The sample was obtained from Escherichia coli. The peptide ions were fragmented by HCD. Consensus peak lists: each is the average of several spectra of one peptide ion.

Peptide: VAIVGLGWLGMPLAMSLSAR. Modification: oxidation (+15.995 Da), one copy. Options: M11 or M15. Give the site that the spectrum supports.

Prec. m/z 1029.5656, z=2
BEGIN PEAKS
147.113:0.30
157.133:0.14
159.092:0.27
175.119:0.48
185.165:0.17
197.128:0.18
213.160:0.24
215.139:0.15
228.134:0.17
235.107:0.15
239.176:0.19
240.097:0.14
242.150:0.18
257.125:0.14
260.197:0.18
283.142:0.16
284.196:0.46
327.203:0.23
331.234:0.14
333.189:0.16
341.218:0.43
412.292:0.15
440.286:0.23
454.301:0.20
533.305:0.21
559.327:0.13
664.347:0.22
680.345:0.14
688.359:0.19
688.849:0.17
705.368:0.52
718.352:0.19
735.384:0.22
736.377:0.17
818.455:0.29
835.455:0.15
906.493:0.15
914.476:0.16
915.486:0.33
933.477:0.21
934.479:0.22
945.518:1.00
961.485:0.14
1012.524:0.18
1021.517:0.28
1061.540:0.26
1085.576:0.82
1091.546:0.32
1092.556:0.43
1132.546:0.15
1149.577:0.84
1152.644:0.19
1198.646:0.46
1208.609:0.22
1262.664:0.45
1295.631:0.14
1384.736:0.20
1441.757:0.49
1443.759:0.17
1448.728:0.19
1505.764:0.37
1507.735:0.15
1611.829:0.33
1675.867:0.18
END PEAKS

Result: site M11, VAIVGLGWLGM[+15.9949]PLAMSLSAR. The assignment to M11 agrees with y6 at 664.347, y7 at 735.384 and y9 at 945.518, while the assignment to M15 does not.

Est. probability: 98%
Annotation:
- 945.518: y9
- 1149.577: y11
- 1085.576: y11-CH4SO
- 1441.757: y14-CH4SO
- 175.119: y1
- 284.196: b3
- 1262.664: y12
- 341.218: internal-AIVG
- 1092.556: y10
- 1505.764: y14
- 159.092: imm W
- 327.203: internal-VGLG
- 440.286: b5
- 664.347: y6
- 735.384: y7
- 533.305: y5
- 1384.736: y13-CH4SO
- 718.352: y7-NH3
- 1448.728: y13
- 1675.867: y16
- 228.134: internal-GLG
- 736.377: y7 13C
- 333.189: y3
- 412.292: a5
- 1132.546: y11-NH3